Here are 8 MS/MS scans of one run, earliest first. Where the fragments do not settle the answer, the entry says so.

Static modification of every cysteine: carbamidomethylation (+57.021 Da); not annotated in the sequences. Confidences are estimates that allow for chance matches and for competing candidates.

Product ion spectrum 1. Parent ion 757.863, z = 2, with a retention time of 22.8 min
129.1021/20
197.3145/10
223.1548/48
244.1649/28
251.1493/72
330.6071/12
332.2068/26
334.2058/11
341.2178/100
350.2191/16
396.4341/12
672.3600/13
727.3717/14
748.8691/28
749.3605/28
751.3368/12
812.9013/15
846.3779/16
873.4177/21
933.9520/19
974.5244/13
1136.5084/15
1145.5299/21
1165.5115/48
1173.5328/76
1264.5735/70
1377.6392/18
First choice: HLVYESD[Dehydrated]QNKDGK (less likely, 15%) / HLVYESDQNKD[Dehydrated]GK (less likely, 15%) / HLVYES[Dehydrated]DQNKDGK (less likely, 10%) / none of these (about even, 60%)
Localization is not certain.
Peak annotations under the best match:
129.1021 → y1-18
223.1548 → a2
251.1493 → b2
332.2068 → b3-18
350.2191 → b3
748.8691 → p-18^2
749.3605 → p-17^2
873.4177 → y8
1165.5115 → y10
1264.5735 → y11
1377.6392 → y12

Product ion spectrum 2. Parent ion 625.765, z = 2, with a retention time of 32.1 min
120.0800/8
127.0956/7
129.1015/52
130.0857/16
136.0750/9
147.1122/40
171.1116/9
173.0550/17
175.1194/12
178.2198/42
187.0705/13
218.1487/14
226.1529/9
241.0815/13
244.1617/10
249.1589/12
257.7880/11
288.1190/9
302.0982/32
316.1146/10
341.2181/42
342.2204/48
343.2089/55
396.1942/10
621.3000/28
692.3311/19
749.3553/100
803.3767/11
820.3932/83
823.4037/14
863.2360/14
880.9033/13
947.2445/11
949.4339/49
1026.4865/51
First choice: DGEEAGAYDGPR[Methyl] (about even, 45%) / DGEEAGAYD[Methyl]GPR (less likely, 30%) / none of these (less likely, 25%)
Localization is not certain.
Peak annotations under the best match:
136.0750 → Imm-Y
173.0550 → b2
187.0705 → internal GE
302.0982 → b3
316.1146 → internal GEE
343.2089 → y3
621.3000 → y5
692.3311 → y6
749.3553 → y7
803.3767 → y8-17
820.3932 → y8
949.4339 → y9

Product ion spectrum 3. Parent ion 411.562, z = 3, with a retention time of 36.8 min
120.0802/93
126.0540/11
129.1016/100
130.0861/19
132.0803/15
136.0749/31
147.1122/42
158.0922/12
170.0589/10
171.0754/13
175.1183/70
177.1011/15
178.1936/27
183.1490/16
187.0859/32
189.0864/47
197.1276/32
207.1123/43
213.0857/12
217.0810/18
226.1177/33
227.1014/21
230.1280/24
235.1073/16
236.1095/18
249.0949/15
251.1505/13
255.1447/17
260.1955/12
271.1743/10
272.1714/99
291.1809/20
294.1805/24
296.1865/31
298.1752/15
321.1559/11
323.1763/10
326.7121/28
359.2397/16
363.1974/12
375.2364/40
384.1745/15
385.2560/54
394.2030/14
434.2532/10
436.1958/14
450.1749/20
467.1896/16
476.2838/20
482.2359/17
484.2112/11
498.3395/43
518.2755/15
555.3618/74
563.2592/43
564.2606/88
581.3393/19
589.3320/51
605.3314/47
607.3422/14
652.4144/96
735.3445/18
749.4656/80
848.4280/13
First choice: D[Dehydrated]SGNKPPGLLPR (about even, 50%) / DS[Dehydrated]GNKPPGLLPR (less likely, 35%) / none of these (less likely, 15%)
Localization is not certain.
Peak annotations under the best match:
158.0922 → y1-17
175.1183 → y1
255.1447 → y2-17
272.1714 → y2
326.7121 → y6^2
375.2364 → y7^2
385.2560 → y3
467.1896 → b5-17
484.2112 → b5
498.3395 → y4
555.3618 → y5
563.2592 → b6-18
652.4144 → y6
735.3445 → b8
749.4656 → y7
848.4280 → b9

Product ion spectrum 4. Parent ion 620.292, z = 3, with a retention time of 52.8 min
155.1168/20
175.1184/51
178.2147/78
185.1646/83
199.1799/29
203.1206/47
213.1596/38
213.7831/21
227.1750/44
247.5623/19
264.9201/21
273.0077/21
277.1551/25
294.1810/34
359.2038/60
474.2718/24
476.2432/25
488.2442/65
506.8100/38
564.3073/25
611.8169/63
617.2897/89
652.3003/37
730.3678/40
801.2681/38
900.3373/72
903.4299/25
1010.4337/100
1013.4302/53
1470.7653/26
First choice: IVPTDMNDQNLEEPSR as its M+1 isotope (highly likely, 90%)
Peak annotations:
175.1184 → y1
185.1646 → a2
213.1596 → b2
359.2038 → y3
488.2442 → y4
617.2897 → y5
730.3678 → y6

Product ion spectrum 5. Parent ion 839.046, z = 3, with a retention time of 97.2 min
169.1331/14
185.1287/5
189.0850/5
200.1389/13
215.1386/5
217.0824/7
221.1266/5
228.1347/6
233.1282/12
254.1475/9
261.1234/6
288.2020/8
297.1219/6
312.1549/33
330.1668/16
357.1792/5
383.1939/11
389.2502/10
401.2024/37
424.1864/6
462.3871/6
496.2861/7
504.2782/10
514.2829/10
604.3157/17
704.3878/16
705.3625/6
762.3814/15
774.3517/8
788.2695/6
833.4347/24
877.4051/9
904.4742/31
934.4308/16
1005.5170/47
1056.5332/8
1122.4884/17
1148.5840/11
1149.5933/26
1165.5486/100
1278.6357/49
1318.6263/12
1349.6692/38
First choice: NIEGQMTPYYPVGMGN[Deamidated]GTPCSLK (highly likely, 90%)
Peak annotations:
200.1389 → a2
228.1347 → b2
357.1792 → b3
604.3157 → y5
705.3625 → y6
762.3814 → y7
774.3517 → b7
877.4051 → y8
934.4308 → y9
1122.4884 → y11
1318.6263 → y13

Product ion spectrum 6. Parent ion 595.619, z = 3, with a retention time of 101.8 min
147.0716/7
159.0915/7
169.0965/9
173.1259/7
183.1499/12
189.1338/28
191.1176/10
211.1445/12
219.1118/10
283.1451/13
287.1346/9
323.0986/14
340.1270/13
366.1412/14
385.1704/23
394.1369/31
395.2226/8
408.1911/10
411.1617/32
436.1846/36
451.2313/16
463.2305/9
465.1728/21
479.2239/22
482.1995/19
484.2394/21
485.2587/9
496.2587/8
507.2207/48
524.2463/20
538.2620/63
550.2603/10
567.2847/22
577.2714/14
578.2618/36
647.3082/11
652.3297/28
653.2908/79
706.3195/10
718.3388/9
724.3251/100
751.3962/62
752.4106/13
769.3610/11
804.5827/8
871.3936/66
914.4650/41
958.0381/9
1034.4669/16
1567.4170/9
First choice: APVPTGEVYFADSFDR[Methyl] (highly likely, 85%) / APVPTGEVYFADSFD[Methyl]R (less likely, 5%)
Localization is not certain.
Peak annotations under the best match:
169.0965 → b2
189.1338 → y1
191.1176 → internal FA-28
219.1118 → internal FA
287.1346 → y2-17
385.1704 → internal PTGE
451.2313 → y3
484.2394 → internal PTGEV
538.2620 → y4
652.3297 → b7
653.2908 → y5
706.3195 → y6-18
724.3251 → y6
751.3962 → b8
871.3936 → y7
914.4650 → b9
1034.4669 → y8

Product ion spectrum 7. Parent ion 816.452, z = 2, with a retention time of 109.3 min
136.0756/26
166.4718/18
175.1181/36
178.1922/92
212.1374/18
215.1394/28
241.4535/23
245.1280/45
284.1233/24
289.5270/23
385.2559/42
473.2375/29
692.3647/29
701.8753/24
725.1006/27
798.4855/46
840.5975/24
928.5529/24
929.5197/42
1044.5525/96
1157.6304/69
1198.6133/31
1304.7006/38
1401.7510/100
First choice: KTPFIDMINSVPLR as its M+1 isotope (almost certain, 99%)
Peak annotations:
175.1181 → y1
212.1374 → b2-18
245.1280 → internal PF
385.2559 → y3
473.2375 → internal PFID
692.3647 → y12-18^2
798.4855 → y7
929.5197 → y8
1044.5525 → y9
1157.6304 → y10
1304.7006 → y11
1401.7510 → y12

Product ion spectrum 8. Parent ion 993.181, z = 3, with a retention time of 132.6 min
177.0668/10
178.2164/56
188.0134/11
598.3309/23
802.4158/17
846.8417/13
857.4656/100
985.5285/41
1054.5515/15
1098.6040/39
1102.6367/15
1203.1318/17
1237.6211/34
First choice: DVNLRPEQLGDICVGNVLQPGAGAIMAR[Methyl] (less likely, 35%) / none of these (more likely than not, 65%)
Peak annotations:
598.3309 → b5
857.4656 → y9
985.5285 → y10
1098.6040 → y11
1237.6211 → b11

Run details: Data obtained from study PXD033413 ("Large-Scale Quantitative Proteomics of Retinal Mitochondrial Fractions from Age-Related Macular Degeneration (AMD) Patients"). The origin of the sample is Homo sapiens. Sample details: material: retinal pigment epithelium, organelle-enriched fraction; clinical group: early AMD (Minnesota Grading System stage 2). Digestion of the proteins employed trypsin. Mass spectrometer: Orbitrap Fusion Lumos.